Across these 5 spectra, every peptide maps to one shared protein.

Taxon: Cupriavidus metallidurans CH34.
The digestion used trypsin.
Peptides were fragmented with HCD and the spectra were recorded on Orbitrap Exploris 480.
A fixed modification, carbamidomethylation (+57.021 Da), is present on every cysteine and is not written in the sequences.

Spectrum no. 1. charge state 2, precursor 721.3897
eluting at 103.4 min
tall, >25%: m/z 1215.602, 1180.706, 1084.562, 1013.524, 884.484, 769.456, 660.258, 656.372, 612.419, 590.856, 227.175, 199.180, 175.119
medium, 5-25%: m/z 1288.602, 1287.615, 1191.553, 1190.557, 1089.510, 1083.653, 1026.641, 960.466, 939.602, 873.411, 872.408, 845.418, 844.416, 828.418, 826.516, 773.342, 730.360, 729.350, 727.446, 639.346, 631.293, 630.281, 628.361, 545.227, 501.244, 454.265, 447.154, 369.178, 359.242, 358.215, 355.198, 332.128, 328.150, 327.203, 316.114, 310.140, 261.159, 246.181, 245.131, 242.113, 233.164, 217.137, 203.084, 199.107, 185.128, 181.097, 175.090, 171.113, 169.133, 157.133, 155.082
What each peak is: 175.12 = y1 +R; 359.24 = y3 +AL; 656.37 = y6 +PAE; 769.46 = y7 +I; 884.48 = y8 +D; 1013.52 = y9 +E; 1084.56 = y10 +A; 1215.60 = y11 +M; 227.18 = b2 +LL; 358.22 = b3 +M; 639.35 = y6-NH3; 199.18 = a2; 157.13 = int(AL-CO); 175.09 = int(MA-CO); 185.13 = int(AL); 203.08 = int(MA); 217.14 = int(LM-CO); 245.13 = int(LM); 316.11 = int(AED); 332.13 = int(MAE); 369.18 = int(PAEA); 447.15 = int(MAED)
Candidate peptides:
1. LLMAEDIPAEALR [99%]

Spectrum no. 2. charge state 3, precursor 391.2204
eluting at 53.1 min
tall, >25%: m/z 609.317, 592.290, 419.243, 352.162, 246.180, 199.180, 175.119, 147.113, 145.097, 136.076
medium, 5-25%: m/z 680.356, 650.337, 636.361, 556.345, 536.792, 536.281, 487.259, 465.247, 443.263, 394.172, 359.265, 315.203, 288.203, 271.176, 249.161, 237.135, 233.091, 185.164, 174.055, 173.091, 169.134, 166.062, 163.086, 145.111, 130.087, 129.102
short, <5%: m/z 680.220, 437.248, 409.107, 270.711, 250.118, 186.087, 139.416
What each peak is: 147.11 = y1 +K; 246.18 = y2 +V; 359.27 = y3 +I; 636.36 = y5 +NY; 536.79 = y9 2+; 237.14 = b2 +VH; 352.16 = b3 +D; 465.25 = b4 +I; 536.28 = b5 +A; 650.34 = b6 +N; 129.10 = y1-H2O; 130.09 = y1-NH3; 437.25 = a4; 136.08 = immonium Y
Candidate peptides:
1. VHDIANYIVK [99%]

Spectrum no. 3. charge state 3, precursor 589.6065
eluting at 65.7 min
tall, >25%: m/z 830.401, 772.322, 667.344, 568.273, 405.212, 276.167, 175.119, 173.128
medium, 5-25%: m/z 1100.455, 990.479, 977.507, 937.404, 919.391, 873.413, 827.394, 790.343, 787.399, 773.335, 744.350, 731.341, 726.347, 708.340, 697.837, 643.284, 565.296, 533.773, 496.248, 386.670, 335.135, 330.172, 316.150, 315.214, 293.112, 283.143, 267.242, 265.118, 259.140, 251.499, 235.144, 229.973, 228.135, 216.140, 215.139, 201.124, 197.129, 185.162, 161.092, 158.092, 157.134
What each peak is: 175.12 = y1 +R; 276.17 = y2 +T; 405.21 = y3 +E; 568.27 = y4 +Y; 667.34 = y5 +V; 830.40 = y6 +Y; 790.34 = b6; 937.40 = b7 +F; 1100.46 = b8 +Y; 158.09 = y1-NH3; 259.14 = y2-NH3; 496.25 = b4-H2O; 643.28 = b5-H2O; 726.35 = b6-CH4SO; 772.32 = b6-H2O; 386.67 = b6-H2O 2+; 873.41 = b7-CH4SO; 919.39 = b7-H2O; 215.14 = a2; 330.17 = a3; 265.12 = int(YE-CO); 293.11 = int(YE)
Candidate peptides:
1. ELDRM(+15.99)EFYVYETR [99%]

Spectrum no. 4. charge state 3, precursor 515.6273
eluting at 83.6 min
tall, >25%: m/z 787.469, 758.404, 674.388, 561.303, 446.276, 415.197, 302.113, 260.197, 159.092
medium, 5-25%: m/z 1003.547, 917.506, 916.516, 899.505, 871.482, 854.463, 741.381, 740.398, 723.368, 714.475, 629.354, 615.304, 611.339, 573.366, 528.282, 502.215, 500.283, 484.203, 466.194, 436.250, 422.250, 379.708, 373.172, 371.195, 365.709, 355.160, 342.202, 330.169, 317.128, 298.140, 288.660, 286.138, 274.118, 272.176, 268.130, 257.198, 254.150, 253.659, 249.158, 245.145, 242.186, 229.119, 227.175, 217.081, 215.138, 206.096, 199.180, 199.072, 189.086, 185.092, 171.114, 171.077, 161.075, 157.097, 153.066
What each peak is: 260.20 = y2 +LK; 446.28 = y3 +W; 561.30 = y4 +D; 674.39 = y5 +I; 787.47 = y6 +L; 916.52 = y7 +E; 1003.55 = y8 +S; 257.20 = b2 +KK; 629.35 = b6; 758.40 = b7 +E; 379.71 = b7 2+; 871.48 = b8 +L; 436.25 = b8 2+; 242.19 = y2-H2O; 740.40 = b7-H2O; 741.38 = b7-NH3; 371.20 = b7-NH3 2+; 854.46 = b8-NH3; 157.10 = int(PS-CO); 171.08 = int(ST-H2O); 185.09 = int(PS); 189.09 = int(ST); 199.07 = int(SE-H2O); 199.18 = int(LI-CO); 217.08 = int(SE); 227.18 = int(LI); 229.12 = int(ID); 268.13 = int(PST-H2O); 274.12 = int(DW-CO); 286.14 = int(PST); 302.11 = int(DW); 342.20 = int(LID); 373.17 = int(PSTS); 415.20 = int(IDW); 502.22 = int(PSTSE); 528.28 = int(LIDW); 159.09 = immonium W
Candidate peptides:
1. KKPSTSELIDWLK [99%]

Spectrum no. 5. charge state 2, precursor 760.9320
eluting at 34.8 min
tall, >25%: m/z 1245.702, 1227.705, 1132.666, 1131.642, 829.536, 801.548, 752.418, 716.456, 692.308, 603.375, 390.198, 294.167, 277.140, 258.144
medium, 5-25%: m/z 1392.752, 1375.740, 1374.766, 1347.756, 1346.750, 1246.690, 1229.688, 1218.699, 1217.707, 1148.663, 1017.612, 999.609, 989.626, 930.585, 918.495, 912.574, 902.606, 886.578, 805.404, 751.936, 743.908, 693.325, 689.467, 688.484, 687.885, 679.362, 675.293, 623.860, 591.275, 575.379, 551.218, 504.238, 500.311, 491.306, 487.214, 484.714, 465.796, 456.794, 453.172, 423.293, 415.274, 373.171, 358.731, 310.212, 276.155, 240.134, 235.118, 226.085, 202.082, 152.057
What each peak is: 276.16 = y2 +EK; 390.20 = y3 +N; 504.24 = y4 +N; 591.28 = y5 +S; 692.31 = y6 +T; 805.40 = y7 +I; 918.50 = y8 +I; 1227.71 = y11 +PLV; 294.17 = b2 +HR; 603.38 = b5 +PLV; 716.46 = b6 +I; 358.73 = b6 2+; 829.54 = b7 +I; 415.27 = b7 2+; 930.59 = b8 +T; 465.80 = b8 2+; 1017.61 = b9 +S; 1131.64 = b10 +N; 1245.70 = b11 +N; 1374.77 = b12 +E; 687.89 = b12 2+; 258.14 = y2-H2O; 373.17 = y3-NH3; 487.21 = y4-NH3; 675.29 = y6-NH3; 277.14 = b2-NH3; 912.57 = b8-H2O; 456.79 = b8-H2O 2+; 999.61 = b9-H2O; 500.31 = b9-H2O 2+; 679.36 = b12-NH3 2+; 575.38 = a5; 801.55 = a7; 989.63 = a9; 1217.71 = a11; 1346.75 = a12; 751.94 = precursor-H2O 2+; 752.42 = precursor-NH3 2+; 202.08 = int(SN); 310.21 = int(PLV); 423.29 = int(PLVI); 1347.76 = a12 M+1
Candidate peptides:
1. HRPLVIITSNNEK [99%]

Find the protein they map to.
ATPase, AAA family (Rmet_0986, Q1LPQ4).

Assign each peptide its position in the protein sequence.
VHDIANYIVK (100-109), ELDRMEFYVYETR (143-155), HRPLVIITSNNEK (162-174), KKPSTSELIDWLK (231-243), LLMAEDIPAEALR (244-256).

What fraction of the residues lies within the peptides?
62 of its 292 residues (21%).